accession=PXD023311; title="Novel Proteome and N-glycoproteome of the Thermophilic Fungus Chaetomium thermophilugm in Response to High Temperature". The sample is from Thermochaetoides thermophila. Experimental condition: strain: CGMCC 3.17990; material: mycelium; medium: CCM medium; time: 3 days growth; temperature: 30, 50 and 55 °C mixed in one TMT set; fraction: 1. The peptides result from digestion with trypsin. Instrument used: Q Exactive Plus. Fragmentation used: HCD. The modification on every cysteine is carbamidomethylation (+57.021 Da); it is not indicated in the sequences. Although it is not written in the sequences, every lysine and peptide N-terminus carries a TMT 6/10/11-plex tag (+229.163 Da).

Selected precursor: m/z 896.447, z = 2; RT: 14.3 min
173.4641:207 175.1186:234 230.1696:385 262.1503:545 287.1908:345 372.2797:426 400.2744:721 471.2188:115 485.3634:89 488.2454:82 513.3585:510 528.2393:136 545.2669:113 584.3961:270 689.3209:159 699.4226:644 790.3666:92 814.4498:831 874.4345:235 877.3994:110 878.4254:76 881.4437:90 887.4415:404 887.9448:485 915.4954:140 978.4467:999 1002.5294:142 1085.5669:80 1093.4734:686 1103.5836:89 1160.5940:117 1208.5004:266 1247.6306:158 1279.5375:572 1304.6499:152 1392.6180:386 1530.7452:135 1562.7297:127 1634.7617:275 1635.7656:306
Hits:
#1 GIIADDTSTGSGPESR (near certain)
Elemental formula: C70[13C]4H123N20[15N]O30
Matched intensity: 89%
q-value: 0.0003
Protein match: Glucosidase 2 subunit beta (CTHT_0046400, G0S9M2)
Position in protein: 376-391
Taxon: Chaetomium thermophilum
Neutral mass: 1790.879 Da
Stretches of unproven order: P13-E14
Peak annotations:
173.4641 207 ?
175.1186 234 y1
230.1696 385 whole tag
262.1503 545 y2
287.1908 345 b1
372.2797 426 a2
400.2744 721 b2
471.2188 115 y4-NH3
485.3634 89 a3
488.2454 82 y4
513.3585 510 b3
528.2393 136 y5-NH3
545.2669 113 y5
584.3961 270 b4
689.3209 159 y7
699.4226 644 b5
790.3666 92 y8
814.4498 831 b6
874.4345 235 ?
877.3994 110 y9
878.4254 76 ?
881.4437 90 ?
887.4415 404 prec-H2O^2+
887.9448 485 prec-H2O^2+ isotope
915.4954 140 b7
978.4467 999 y10
1002.5294 142 b8
1085.5669 80 b9-H2O
1093.4734 686 y11
1103.5836 89 b9
1160.5940 117 b10
1208.5004 266 y12
1247.6306 158 b11
1279.5375 572 y13
1304.6499 152 b12
1392.6180 386 y14
1530.7452 135 b14
1562.7297 127 ?
1634.7617 275 ?
1635.7656 306 ?